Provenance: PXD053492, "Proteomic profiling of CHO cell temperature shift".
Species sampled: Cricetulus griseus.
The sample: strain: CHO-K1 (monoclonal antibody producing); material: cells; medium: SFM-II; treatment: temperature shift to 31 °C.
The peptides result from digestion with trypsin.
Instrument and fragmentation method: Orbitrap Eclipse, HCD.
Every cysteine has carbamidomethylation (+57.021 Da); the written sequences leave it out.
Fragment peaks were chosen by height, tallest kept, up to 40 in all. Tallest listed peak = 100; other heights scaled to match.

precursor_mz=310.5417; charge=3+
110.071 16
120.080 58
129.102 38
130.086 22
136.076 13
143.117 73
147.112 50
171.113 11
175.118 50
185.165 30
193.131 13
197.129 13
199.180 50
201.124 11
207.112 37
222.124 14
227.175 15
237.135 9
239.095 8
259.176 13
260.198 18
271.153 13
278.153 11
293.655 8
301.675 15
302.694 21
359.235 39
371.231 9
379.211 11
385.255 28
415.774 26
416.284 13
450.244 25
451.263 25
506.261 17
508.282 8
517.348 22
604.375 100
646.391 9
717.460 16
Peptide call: VLLSTLKR [0.99]
Modifications: none
Formula: C42H80N12O11
Precursor error: -4.0 ppm
Intensity explained: 32%
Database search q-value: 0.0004
Precursor neutral mass: 928.603 Da
Residues whose order the peaks leave open: T5-K7
What each peak is:
110.071 16 ?
120.080 58 ?
129.102 38 ?
130.086 22 ?
136.076 13 ?
143.117 73 ?
147.112 50 ?
171.113 11 ?
175.118 50 y1
185.165 30 a2
193.131 13 ?
197.129 13 ?
199.180 50 ?
201.124 11 ?
207.112 37 ?
222.124 14 ?
227.175 15 ?
237.135 9 ?
239.095 8 ?
259.176 13 y4^2
260.198 18 ?
271.153 13 ?
278.153 11 ?
293.655 8 ?
301.675 15 ?
302.694 21 y5^2
359.235 39 y6^2
371.231 9 ?
379.211 11 ?
385.255 28 ?
415.774 26 y7^2
416.284 13 ?
450.244 25 ?
451.263 25 ?
506.261 17 ?
508.282 8 ?
517.348 22 y4
604.375 100 y5
646.391 9 ?
717.460 16 y6